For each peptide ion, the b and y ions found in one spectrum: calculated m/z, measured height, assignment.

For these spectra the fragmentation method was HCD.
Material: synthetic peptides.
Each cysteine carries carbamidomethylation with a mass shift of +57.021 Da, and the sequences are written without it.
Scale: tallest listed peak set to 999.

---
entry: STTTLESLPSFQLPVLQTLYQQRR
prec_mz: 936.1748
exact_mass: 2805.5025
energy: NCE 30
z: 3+
m_z: [175.119, 189.087, 391.182, 504.266, 633.309, 701.402, 757.944, 821.973, 895.507, 939.023, 987.550, 1044.092, 1087.608, 1152.129, 1208.671, 1259.195, 1401.796]
ab: [27, 24, 17, 10, 17, 35, 12, 19, 12, 29, 999, 108, 222, 219, 67, 32, 9]
label: ["y1", "b2", "b4", "b5", "b6", "y11^2", "y12^2", "y13^2", "y14^2", "y15^2", "y16^2", "y17^2", "y18^2", "y19^2", "y20^2", "y21^2", "y11"]

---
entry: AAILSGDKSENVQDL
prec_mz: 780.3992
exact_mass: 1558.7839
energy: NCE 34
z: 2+
m_z: [132.102, 143.081, 247.129, 256.166, 369.250, 375.187, 456.282, 474.256, 543.775, 588.299, 593.309, 628.330, 717.341, 756.425, 804.373, 843.457, 932.468, 972.500, 1047.495, 1086.543, 1104.517, 1185.611, 1191.549, 1304.633, 1313.670, 1428.697]
ab: [229, 150, 217, 999, 120, 129, 57, 12, 16, 32, 13, 32, 41, 21, 6, 38, 23, 78, 12, 219, 50, 78, 108, 45, 9, 11]
label: ["y1", "b2", "y2", "b3", "b4", "y3", "b5", "y4", "b11^2", "y5", "b12^2", "b7", "y6", "b8", "y7", "b9", "y8", "b10", "y9", "b11", "y10", "b12", "y11", "y12", "b13", "b14"]

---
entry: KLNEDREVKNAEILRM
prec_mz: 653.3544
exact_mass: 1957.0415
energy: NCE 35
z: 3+
m_z: [150.058, 242.186, 306.159, 419.243, 443.225, 487.776, 532.328, 556.807, 600.299, 661.370, 679.882, 732.407, 737.396, 801.917, 846.450, 858.939, 885.442, 915.481, 974.545, 984.511]
ab: [115, 64, 62, 77, 74, 45, 224, 125, 44, 207, 253, 248, 250, 90, 361, 999, 64, 944, 90, 98]
label: ["y1", "b2", "y2", "y3", "b7^2", "y8^2", "y4", "b9^2", "b5", "y5", "y11^2", "y6", "y12^2", "y13^2", "y7", "y14^2", "b7", "y15^2", "y8", "b8"]